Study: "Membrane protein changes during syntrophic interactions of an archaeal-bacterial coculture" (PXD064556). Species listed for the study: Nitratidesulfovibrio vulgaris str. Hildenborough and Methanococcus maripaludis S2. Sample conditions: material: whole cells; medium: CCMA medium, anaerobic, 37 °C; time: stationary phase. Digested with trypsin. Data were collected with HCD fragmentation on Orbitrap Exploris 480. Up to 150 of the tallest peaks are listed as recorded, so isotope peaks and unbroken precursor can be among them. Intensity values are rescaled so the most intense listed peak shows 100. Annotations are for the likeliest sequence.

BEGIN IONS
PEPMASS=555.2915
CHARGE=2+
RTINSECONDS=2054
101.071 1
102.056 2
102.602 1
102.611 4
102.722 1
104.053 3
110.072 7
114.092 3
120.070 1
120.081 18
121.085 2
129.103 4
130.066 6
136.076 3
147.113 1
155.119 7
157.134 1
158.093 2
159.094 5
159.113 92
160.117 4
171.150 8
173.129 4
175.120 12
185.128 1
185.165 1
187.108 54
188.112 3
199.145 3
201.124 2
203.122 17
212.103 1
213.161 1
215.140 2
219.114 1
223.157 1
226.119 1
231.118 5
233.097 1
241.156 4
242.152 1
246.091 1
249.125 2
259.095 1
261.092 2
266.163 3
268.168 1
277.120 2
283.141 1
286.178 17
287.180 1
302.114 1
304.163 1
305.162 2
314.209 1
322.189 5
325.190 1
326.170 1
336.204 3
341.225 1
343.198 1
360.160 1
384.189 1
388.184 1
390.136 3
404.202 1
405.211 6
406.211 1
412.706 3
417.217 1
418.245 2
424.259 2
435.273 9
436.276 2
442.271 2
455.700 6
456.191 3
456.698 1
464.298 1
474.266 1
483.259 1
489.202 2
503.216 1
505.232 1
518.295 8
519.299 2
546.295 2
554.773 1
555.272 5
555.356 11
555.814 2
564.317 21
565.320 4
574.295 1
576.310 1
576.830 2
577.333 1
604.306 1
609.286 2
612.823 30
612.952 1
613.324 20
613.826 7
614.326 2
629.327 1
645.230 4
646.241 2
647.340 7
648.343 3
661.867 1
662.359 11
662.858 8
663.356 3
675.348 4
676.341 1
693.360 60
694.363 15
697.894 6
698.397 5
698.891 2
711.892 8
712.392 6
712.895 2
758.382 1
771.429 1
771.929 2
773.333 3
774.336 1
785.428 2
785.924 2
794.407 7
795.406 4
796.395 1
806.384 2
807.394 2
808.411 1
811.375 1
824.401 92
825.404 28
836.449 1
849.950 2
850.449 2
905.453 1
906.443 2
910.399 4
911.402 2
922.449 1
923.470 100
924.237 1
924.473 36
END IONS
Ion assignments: 175.120 [y1], 322.189 [y2], 435.273 [y3], 564.317 [y4], 693.360 [y5], 824.401 [y6], 412.706 [y6(2+)], 923.470 [y7], 187.108 [b2], 286.178 [b3], 417.217 [b4], 158.093 [y1-NH3], 305.162 [y2-NH3], 418.245 [y3-NH3], 675.348 [y5-H2O], 806.384 [y6-H2O], 905.453 [y7-H2O], 906.443 [y7-NH3], 268.168 [b3-H2O], 159.113 [a2], 171.150 [int(VV-CO)], 199.145 [int(VV)], 203.122 [int(VM-CO)], 231.118 [int(VM)], 233.097 [int(ME-CO)], 259.095 [int(EE)], 261.092 [int(ME)], 360.160 [int(VME)], 390.136 [int(MEE)], 489.202 [int(VMEE)], 503.216 [int(MEEL)], 102.056 [imm(E)], 104.053 [imm(M)], 120.081 [imm(F)], 121.085 [imm(F) iso1], 160.117 [a2 iso1], 188.112 [b2 iso1], 287.180 [b3 iso1], 436.276 [y3 iso1], 565.320 [y4 iso1], 694.363 [y5 iso1], 825.404 [y6 iso1], 924.473 [y7 iso1]
Hits:
1) SVVMEELFR (99%)
Modified residues: none; Molecular formula: C49H80N12O15S; Precursor mass error: +8.8 ppm; Intensity explained: 66%; Bond coverage: 7 of 8; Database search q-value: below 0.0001; Protein match: Sigma-54 dependent transcriptional regulator (DVU_2960, Q726Z6); Position in protein: 158-166; Precursor neutral mass: 1108.568 Da; Order not shown by the fragments: S1-V2